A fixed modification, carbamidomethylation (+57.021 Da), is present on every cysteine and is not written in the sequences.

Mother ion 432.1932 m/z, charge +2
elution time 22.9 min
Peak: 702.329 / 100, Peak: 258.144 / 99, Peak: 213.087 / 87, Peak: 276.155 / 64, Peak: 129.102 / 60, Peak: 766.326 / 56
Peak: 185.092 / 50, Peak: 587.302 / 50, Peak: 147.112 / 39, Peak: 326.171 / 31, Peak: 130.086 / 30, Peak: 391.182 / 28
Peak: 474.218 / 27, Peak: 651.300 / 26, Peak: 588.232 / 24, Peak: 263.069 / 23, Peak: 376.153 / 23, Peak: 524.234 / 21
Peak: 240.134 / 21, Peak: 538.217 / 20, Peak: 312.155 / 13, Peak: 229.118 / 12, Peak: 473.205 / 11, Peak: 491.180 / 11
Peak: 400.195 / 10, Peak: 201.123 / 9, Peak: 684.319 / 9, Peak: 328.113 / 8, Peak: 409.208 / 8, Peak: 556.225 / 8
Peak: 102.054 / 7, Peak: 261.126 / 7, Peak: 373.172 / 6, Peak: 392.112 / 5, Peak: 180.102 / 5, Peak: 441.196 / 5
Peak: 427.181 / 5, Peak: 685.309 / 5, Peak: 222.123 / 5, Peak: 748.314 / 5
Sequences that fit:
* [Gln->pyro-Glu]-QTLDEM[Oxidation]K | more likely than not, 80%
* [Gln->pyro-Glu]-QTLDM[Oxidation]EK | less likely, 20%
These differ by one swap of neighbours.
Observed mass: 862.372 Da
Marked peaks, taking the likeliest candidate:
ion	m/z
b2	213.09
y1-H2O	129.10
a2	185.09
y5-CH4SO	587.30
y1	147.11
b3	326.17
y1-NH3	130.09
y4-CH4SO	474.22
y5	651.30
y4	538.22
precursor-CH4SO²⁺	400.20
immonium E	102.05
DEM[Oxidation] internal	392.11
b4	441.20

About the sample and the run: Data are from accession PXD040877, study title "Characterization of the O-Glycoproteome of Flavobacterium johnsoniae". The material is from Flavobacterium johnsoniae UW101. Sample details: strain: UW101; extract: SDS-PAGE gel bands, trypsin digest. enzyme=trypsin. The instrument in this experiment was Orbitrap Fusion Lumos.